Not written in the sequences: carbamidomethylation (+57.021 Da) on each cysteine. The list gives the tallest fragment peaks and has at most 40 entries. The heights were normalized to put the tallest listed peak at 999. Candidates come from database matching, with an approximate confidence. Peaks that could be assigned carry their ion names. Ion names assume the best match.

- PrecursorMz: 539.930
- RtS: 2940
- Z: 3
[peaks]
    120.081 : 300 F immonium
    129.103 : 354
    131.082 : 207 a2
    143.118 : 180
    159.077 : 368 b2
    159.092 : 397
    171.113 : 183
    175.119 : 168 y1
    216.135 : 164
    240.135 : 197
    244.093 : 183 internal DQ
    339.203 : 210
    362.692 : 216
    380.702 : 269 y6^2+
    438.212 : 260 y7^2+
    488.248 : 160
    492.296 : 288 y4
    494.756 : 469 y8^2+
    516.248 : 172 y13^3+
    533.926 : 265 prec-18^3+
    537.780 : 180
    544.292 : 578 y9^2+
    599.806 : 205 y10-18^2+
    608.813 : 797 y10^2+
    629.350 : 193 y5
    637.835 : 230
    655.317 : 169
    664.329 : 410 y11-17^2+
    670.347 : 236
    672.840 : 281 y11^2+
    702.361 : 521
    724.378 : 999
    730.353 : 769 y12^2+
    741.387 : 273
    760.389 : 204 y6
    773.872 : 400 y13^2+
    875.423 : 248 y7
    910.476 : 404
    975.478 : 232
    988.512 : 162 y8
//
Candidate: ASDQEVLDMHGFLR
Confidence: near certain
Modified residues: none
Residues whose order the peaks leave open: G11-L13

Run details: The sample is from Homo sapiens. Fragmentation | HCD.